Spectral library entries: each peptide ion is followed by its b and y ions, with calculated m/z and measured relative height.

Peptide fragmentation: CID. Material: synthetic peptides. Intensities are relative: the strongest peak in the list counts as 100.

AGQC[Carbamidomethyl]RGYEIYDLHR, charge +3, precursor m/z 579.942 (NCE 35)
175.119 / 26.15 y1
213.135 / 3.08 y3^2+
257.124 / 3.08 b3
270.648 / 30.76 y4^2+
312.178 / 15.38 y2
315.642 / 3.08 b6^2+
352.180 / 24.61 y5^2+
397.174 / 9.23 b7^2+
408.722 / 26.15 y6^2+
417.155 / 13.84 b4
425.262 / 33.84 y3
461.695 / 47.68 b8^2+
473.243 / 10.77 y7^2+
518.237 / 56.93 b9^2+
540.289 / 75.39 y4
554.775 / 7.69 y8^2+
573.256 / 36.91 b5
599.769 / 3.08 b10^2+
630.278 / 6.15 b6
657.283 / 15.38 b11^2+
661.336 / 9.23 y10^2+
703.352 / 100.00 y5
713.825 / 4.61 b12^2+
741.351 / 30.76 y11^2+
782.354 / 26.15 b13^2+
793.341 / 18.46 b7
805.381 / 10.77 y12^2+
816.436 / 33.84 y6
833.891 / 13.84 y13^2+
922.384 / 43.07 b8
945.479 / 10.77 y7
1035.468 / 18.46 b9
1198.531 / 1.54 b10
1313.558 / 3.08 b11
1426.642 / 3.08 b12

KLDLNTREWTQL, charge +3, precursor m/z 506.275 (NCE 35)
242.186 / 1.00 b2
260.160 / 1.00 y2
361.208 / 2.00 y3
421.248 / 3.00 b7^2+
470.297 / 5.00 b4
485.769 / 11.00 b8^2+
578.809 / 13.00 b9^2+
629.333 / 13.00 b10^2+
638.320 / 2.00 y10^2+
685.388 / 2.00 b6
693.362 / 100.00 b11^2+
694.862 / 14.00 y11^2+

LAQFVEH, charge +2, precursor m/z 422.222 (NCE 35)
156.077 / 6.00 y1
185.128 / 43.99 b2
285.119 / 12.00 y2
313.187 / 26.00 b3
330.161 / 75.98 y5^2+
365.680 / 6.00 y6^2+
384.188 / 17.00 y3
460.255 / 8.00 b4
531.256 / 77.00 y4
559.324 / 13.00 b5
659.315 / 100.00 y5
688.366 / 3.00 b6
730.352 / 22.00 y6

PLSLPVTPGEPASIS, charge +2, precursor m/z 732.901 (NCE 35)
298.176 / 2.00 b3
411.260 / 6.00 b4
474.256 / 34.01 y5
603.298 / 1.00 y6
607.381 / 68.02 b6
660.320 / 2.00 y7
708.429 / 93.99 b7
757.373 / 100.00 y8
858.420 / 85.99 y9
862.503 / 1.00 b9
991.546 / 47.00 b10
1054.542 / 16.00 y11
1159.636 / 3.00 b12
1167.626 / 3.00 y12
1246.668 / 5.00 b13

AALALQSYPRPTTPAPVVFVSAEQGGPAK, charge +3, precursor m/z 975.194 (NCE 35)
315.203 / 4.00 y3
327.203 / 4.00 b4
372.224 / 3.00 y4
429.246 / 4.00 y5
440.287 / 6.00 b5
545.780 / 1.00 y11^2+
557.304 / 6.00 y6
568.345 / 3.00 b6
635.351 / 1.00 b12^2+
655.377 / 5.00 b7
686.347 / 25.00 y7
693.375 / 15.00 y14^2+
728.893 / 2.00 y15^2+
734.401 / 2.00 b14^2+
757.384 / 22.00 y8
769.920 / 11.00 b15^2+
777.420 / 8.00 y16^2+
818.441 / 15.00 b8
827.944 / 7.00 y17^2+
844.416 / 48.00 y9
867.981 / 15.00 b17^2+
915.493 / 3.00 b9
917.515 / 29.00 b18^2+
926.994 / 9.00 y19^2+
943.484 / 21.00 y10
991.049 / 16.00 b19^2+
1005.044 / 6.00 y20^2+
1040.583 / 35.01 b20^2+
1053.571 / 100.00 y21^2+
1071.595 / 6.00 b10
1084.099 / 22.00 b21^2+
1090.553 / 27.00 y11
1119.618 / 5.00 b22^2+
1135.102 / 38.99 y22^2+
1168.647 / 3.00 b11
1178.618 / 47.00 y23^2+
1184.139 / 15.00 b23^2+
1189.621 / 10.00 y12
1242.648 / 31.01 y24^2+
1248.168 / 21.00 b24^2+
1269.695 / 3.00 b12
1276.679 / 10.00 b25^2+
1288.690 / 4.00 y13
1299.190 / 22.00 y25^2+
1305.190 / 17.00 b26^2+
1334.708 / 9.00 y26^2+
1370.743 / 13.00 b13
1385.742 / 8.00 y14
1389.235 / 15.00 b28^2+
1538.833 / 13.00 b15
1553.832 / 2.00 y16

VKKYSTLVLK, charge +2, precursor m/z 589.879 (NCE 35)
228.171 / 21.00 b2
260.197 / 6.00 y2
356.266 / 7.00 b3
359.265 / 3.00 y3
410.750 / 2.00 b7^2+
460.284 / 3.00 b8^2+
472.349 / 5.00 y4
476.297 / 39.99 y8^2+
516.826 / 7.00 b9^2+
519.329 / 11.00 b4
540.345 / 45.00 y9^2+
573.397 / 8.00 y5
606.361 / 1.00 b5
660.429 / 23.00 y6
707.409 / 2.00 b6
820.493 / 4.00 b7
823.492 / 68.02 y7
919.561 / 12.00 b8
951.587 / 100.00 y8
1032.645 / 16.00 b9

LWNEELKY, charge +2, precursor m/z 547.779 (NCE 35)
182.081 / 20.00 y1
300.171 / 36.01 b2
310.176 / 18.99 y2
414.214 / 5.00 b3
423.260 / 11.00 y3
457.243 / 8.00 b7^2+
491.237 / 5.00 y7^2+
672.299 / 10.00 b5
681.345 / 13.00 y5
785.383 / 33.01 b6
795.388 / 100.00 y6
913.478 / 26.00 b7
981.468 / 7.00 y7

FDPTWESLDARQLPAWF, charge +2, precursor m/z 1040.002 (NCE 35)
352.166 / 9.47 y2
520.255 / 64.21 y4
633.340 / 5.26 y5
647.282 / 3.16 b5
723.836 / 2.11 b12^2+
761.398 / 2.11 y6
776.325 / 8.42 b6
780.378 / 6.32 b13^2+
828.904 / 9.47 b14^2+
863.357 / 2.11 b7
864.423 / 23.16 b15^2+
908.954 / 30.52 y15^2+
917.499 / 11.58 y7
957.463 / 94.73 b16^2+
976.441 / 7.37 b8
988.536 / 12.63 y8
1091.468 / 5.26 b9
1103.563 / 14.73 y9
1162.505 / 4.21 b10
1216.647 / 4.21 y10
1303.679 / 13.68 y11
1318.606 / 7.37 b11
1432.722 / 8.42 y12
1446.665 / 8.42 b12
1559.749 / 100.00 b13
1618.801 / 2.11 y13
1727.839 / 7.37 b15